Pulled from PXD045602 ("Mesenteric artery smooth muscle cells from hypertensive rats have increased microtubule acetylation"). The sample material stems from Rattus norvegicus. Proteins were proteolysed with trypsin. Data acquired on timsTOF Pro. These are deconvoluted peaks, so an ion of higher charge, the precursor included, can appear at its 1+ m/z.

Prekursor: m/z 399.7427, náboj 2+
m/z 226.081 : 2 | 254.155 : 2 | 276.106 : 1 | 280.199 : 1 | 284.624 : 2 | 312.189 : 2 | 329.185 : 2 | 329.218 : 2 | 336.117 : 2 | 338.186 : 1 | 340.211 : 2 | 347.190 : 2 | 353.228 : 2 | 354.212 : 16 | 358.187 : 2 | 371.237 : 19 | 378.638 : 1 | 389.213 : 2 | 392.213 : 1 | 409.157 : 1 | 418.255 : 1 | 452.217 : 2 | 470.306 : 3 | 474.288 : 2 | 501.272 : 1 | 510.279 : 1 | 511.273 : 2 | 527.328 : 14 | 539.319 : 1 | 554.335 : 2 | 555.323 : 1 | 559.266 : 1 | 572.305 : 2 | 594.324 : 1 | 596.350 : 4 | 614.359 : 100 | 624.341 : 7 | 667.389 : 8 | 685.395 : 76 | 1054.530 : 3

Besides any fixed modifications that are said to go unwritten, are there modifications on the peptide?
No.

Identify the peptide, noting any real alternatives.
- LASGVPVR (prob. 0.99)

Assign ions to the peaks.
{"y6": 614.359, "y7": 685.395, "y3": 371.237, "y3-NH3": 354.212, "y5": 527.328, "y7-H2O": 667.389, "y6-H2O": 596.350, "y4": 470.306, "y3-H2O": 353.228}

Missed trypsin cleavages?
None were missed.

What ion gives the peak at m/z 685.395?
You are looking at y7 at m/z 685.395, which corresponds to the last 7 residues (ASGVPVR), charge 1+.

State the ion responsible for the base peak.
Identity of m/z 614.359: y6 - the last 6 residues (SGVPVR), charge 1+.